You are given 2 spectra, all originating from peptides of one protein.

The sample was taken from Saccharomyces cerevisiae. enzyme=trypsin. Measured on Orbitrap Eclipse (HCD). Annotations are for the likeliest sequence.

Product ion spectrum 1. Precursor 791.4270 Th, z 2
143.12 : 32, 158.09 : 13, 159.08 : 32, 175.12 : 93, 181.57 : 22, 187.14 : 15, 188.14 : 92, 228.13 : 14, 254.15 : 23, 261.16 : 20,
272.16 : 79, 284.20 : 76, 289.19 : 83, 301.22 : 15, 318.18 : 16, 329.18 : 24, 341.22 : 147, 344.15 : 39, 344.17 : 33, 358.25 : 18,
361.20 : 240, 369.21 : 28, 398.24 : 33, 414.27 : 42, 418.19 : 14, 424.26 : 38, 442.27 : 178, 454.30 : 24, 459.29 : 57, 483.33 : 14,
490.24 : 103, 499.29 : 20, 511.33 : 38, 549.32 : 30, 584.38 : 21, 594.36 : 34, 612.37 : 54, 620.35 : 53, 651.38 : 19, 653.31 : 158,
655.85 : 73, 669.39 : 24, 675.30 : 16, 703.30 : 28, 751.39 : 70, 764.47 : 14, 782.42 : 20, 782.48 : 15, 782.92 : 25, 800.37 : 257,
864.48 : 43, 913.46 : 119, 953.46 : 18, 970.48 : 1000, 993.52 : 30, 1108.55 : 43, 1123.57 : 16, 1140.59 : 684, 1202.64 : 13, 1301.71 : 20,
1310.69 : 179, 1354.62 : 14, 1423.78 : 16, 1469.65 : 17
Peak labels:
* 143.12 = immonium K(ac)
* 158.09 = y1-NH3+
* 159.08 = b2+
* 175.12 = y1+
* 228.13 = int K[+42.0106]G
* 254.15 = b3-H2O+
* 261.16 = int LF
* 272.16 = b3+
* 284.20 = int LK[+42.0106]
* 318.18 = int GLF
* 341.22 = int K[+42.0106]K[+42.0106]
* 344.17 = y2-NH3+
* 361.20 = y2+
* 398.24 = int K[+42.0106]K[+42.0106]G
* 414.27 = a4+
* 424.26 = b4-H2O+
* 442.27 = b4+
* 454.30 = int LK[+42.0106]K[+42.0106]
* 490.24 = y3+
* 511.33 = int GLK[+42.0106]K[+42.0106]
* 584.38 = a5+
* 594.36 = b5-H2O+
* 612.37 = b5+
* 651.38 = b6-H2O+
* 653.31 = y4+
* 655.85 = y9++
* 669.39 = b6+
* 764.47 = b7-H2O+
* 782.42 = precursor-H2O++
* 782.48 = b7+
* 782.92 = precursor-H2O++ M+1
* 800.37 = y5+
* 913.46 = y6+
* 953.46 = y7-NH3+
* 970.48 = y7+
* 1123.57 = y8-NH3+
* 1140.59 = y8+
* 1310.69 = y9+
* 1423.78 = y10+
Call: TGLK[+42.0106]K[+42.0106]GLFYEWR, strong

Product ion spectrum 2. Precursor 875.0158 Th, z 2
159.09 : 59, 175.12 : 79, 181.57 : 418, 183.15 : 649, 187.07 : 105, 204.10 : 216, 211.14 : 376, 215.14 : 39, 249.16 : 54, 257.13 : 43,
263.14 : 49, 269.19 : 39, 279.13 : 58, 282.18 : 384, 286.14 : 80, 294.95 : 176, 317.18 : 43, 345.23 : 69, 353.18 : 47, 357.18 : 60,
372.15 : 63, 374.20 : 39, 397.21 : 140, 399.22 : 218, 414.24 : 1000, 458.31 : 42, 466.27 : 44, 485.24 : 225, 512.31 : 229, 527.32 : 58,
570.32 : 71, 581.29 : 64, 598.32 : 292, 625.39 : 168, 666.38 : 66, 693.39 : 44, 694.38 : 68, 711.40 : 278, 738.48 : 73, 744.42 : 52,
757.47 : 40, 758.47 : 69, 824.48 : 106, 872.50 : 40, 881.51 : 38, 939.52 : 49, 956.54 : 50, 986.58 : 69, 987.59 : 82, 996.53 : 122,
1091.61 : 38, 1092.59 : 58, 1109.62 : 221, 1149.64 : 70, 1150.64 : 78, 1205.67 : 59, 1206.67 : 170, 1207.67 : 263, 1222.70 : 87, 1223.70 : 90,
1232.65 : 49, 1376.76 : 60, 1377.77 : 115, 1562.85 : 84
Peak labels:
* 187.07 = y2-NH3+
* 204.10 = y2+
* 282.18 = int PIA
* 317.18 = y3+
* 357.18 = b3+
* 372.15 = int DQQ
* 397.21 = y4-NH3+
* 399.22 = int IDK[+42.0106]
* 414.24 = y4+
* 485.24 = b4+
* 512.31 = int IIDK[+42.0106]
* 527.32 = y5+
* 570.32 = a5+
* 581.29 = b5-NH3+
* 598.32 = b5+
* 693.39 = b6-H2O+
* 694.38 = b6-NH3+
* 711.40 = b6+
* 824.48 = b7+
* 939.52 = b8+
* 1091.61 = b9-H2O+
* 1092.59 = b9-NH3+
* 1109.62 = b9+
* 1205.67 = b10-NH3+
* 1222.70 = b10+
* 1223.70 = b10+ M+1
Call: LDQQIIIDK[+42.0106]LIPIAN, very strong

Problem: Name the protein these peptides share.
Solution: 3-isopropylmalate dehydratase (LEU1, P07264).

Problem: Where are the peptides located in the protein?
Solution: TGLKKGLFYEWR (580-591), LDQQIIIDKLIPIAN (669-683).

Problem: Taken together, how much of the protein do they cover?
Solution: Coverage = 27/779 residues = 3%.